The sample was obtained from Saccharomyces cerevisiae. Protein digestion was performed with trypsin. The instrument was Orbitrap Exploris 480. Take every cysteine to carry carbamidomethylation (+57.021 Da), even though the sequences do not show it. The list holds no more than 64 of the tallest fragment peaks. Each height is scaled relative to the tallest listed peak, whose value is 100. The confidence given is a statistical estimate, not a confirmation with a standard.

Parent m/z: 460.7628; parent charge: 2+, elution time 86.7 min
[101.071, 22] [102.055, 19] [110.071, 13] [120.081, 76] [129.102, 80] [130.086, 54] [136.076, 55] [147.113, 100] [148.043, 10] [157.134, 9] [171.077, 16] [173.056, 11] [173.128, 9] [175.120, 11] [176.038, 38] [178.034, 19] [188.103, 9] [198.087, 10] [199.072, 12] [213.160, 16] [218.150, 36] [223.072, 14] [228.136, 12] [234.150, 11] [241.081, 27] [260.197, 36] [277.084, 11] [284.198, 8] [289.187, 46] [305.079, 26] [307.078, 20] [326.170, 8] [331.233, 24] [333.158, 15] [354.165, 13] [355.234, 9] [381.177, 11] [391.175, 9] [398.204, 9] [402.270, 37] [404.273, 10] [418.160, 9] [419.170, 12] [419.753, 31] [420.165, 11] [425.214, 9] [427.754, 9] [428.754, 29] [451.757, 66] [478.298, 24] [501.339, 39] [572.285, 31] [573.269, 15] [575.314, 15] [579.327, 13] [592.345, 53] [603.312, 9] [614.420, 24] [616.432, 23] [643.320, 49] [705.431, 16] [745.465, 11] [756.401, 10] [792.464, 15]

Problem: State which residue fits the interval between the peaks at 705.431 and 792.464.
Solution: Observed 87.033, residue mass 87.032, matched to serine (S).

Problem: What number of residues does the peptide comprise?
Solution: Length: 8 residues.

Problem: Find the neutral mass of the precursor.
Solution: 919.511 Da, obtained as 2 × (m/z − 1.00728).

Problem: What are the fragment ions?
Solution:
147.113 → y1
260.197 → y2
331.233 → y3
478.298 → y4
592.345 → y5
705.431 → y6
792.464 → y7
129.102 → y1-H2O
130.086 → y1-NH3
575.314 → y5-NH3
198.087 → b2-H2O
199.072 → b2-NH3
425.214 → b4-H2O
572.285 → b5-H2O
573.269 → b5-NH3
643.320 → b6-H2O
756.401 → b7-H2O
101.071 → a1
188.103 → a2
451.757 → parent-H2O^2
228.136 → LN internal
333.158 → NFA internal
120.081 → immonium F

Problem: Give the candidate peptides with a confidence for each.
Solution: QSLNFALK - firm

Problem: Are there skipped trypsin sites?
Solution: None present.

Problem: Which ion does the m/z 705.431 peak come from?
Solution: Peak m/z 705.431 -> y6: the last 6 residues (LNFALK), charge 1+.

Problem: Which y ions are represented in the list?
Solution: y1, y2, y3, y4, y5, y6 and y7.

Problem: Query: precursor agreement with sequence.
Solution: Referenced to the computed m/z of 460.7636, the error is -1.8 ppm.